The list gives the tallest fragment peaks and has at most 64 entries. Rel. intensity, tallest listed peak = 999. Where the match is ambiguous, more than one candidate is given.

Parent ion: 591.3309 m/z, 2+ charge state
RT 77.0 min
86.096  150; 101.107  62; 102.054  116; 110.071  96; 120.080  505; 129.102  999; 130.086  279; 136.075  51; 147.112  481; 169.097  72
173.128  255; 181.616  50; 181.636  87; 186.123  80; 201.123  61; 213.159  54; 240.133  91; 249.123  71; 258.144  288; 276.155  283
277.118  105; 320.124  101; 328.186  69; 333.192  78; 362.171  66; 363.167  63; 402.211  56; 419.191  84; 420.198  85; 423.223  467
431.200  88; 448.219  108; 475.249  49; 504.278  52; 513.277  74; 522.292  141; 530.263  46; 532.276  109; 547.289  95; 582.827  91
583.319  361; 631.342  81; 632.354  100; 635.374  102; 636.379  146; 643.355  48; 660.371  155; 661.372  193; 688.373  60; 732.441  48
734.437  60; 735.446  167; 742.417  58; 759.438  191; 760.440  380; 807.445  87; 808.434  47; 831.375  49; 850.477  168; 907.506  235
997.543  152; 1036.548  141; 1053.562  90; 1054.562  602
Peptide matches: {"KGFDVLVFEK": 0.99}
Monoisotopic mass: 1180.6492 Da
Share of listed intensity explained: 56%
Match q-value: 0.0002
Neutral mass: 1180.647 Da
Fragment matches:
86.096  150 Imm-L/I; 101.107  62 a1; 102.054  116 Imm-E; 110.071  96 n/a; 120.080  505 Imm-F; 129.102  999 y1-H2O; 130.086  279 y1-NH3; 136.075  51 n/a; 147.112  481 y1; 169.097  72 b2-NH3
173.128  255 n/a; 181.616  50 n/a; 181.636  87 n/a; 186.123  80 b2; 201.123  61 n/a; 213.159  54 internal VL; 240.133  91 n/a; 249.123  71 internal FE-CO; 258.144  288 y2-H2O; 276.155  283 y2
277.118  105 internal FE; 320.124  101 internal GFD; 328.186  69 internal DVL; 333.192  78 b3; 362.171  66 internal FDV; 363.167  63 n/a; 402.211  56 n/a; 419.191  84 internal GFDV; 420.198  85 n/a; 423.223  467 y3
431.200  88 n/a; 448.219  108 b4; 475.249  49 n/a; 504.278  52 y4-H2O; 513.277  74 n/a; 522.292  141 y4; 530.263  46 b5-NH3; 532.276  109 n/a; 547.289  95 b5; 582.827  91 n/a
583.319  361 n/a; 631.342  81 n/a; 632.354  100 n/a; 635.374  102 y5; 636.379  146 n/a; 643.355  48 n/a; 660.371  155 b6; 661.372  193 n/a; 688.373  60 n/a; 732.441  48 n/a
734.437  60 y6; 735.446  167 n/a; 742.417  58 b7-NH3; 759.438  191 b7; 760.440  380 n/a; 807.445  87 n/a; 808.434  47 n/a; 831.375  49 n/a; 850.477  168 n/a; 907.506  235 n/a
997.543  152 n/a; 1036.548  141 n/a; 1053.562  90 y9; 1054.562  602 n/a

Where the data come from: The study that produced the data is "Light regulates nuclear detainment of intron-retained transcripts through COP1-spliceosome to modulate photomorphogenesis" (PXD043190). Organism of origin: Arabidopsis thaliana. Experimental condition: genotype: DCS3 overexpression (HA tag); treatment: immunoprecipitation bait DCS3 (HA tag). The sample was digested using trypsin. Fragmentation was carried out by HCD, with Orbitrap Fusion as the instrument.